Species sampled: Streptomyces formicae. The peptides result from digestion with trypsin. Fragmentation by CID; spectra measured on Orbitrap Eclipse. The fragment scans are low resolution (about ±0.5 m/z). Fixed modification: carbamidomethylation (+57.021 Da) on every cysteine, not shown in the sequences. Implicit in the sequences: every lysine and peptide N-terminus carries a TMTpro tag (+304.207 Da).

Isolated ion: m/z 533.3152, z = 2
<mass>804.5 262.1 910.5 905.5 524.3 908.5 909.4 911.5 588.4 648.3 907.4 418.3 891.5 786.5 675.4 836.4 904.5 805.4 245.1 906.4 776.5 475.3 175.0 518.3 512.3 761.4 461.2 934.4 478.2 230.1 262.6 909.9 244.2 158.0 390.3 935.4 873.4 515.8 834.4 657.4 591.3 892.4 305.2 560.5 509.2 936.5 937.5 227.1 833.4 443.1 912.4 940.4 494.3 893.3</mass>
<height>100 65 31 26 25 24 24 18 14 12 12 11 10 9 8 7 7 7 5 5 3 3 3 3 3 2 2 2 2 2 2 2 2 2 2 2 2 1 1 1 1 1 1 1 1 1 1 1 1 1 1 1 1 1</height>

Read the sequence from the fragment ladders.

The precursor's neutral mass is 1064.616 Da, given m/z 533.3152 and charge 2+.

y ions, from the C-terminus, starting at water plus a proton (19.018):
y1 175.0: +156.0 = R
y2 262.1: +87.1 = S
y? 648.3: +386.2 = residues left unassigned
Delta mass, final y ion to intact peptide (MH+): 417.3 = L/I with the terminal +304.21

Start at 1.007 (a proton) and follow the b series from the N-terminus:
b1 418.3: +417.3 = L/I with the terminal +304.21
b2 475.3: +57.0 = G
b3 588.4: +113.1 = L/I
b4 675.4: +87.0 = S
b5 804.5: +129.1 = E
b6 891.5: +87.0 = S
Whole peptide (MH+, less water) minus the last b ion: 156.1 = R

The peptide assignment is LGISESR, for which the calculated mass is 1064.615 Da. The steps do not tell L from I, so the letters chosen there are not shown by the ladders.

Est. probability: 98%
Peak assignments: 175.0 y1 +R, 262.1 y2 +S, 648.3 y6, 418.3 b1 +L, 475.3 b2 +G, 588.4 b3 +I, 675.4 b4 +S, 804.5 b5 +E, 891.5 b6 +S, 245.1 y2-17, 461.2 y4-17, 786.5 b5-18, 776.5 a5, 524.3 precursor-18^2, 805.4 b5 13C, 892.4 b6 13C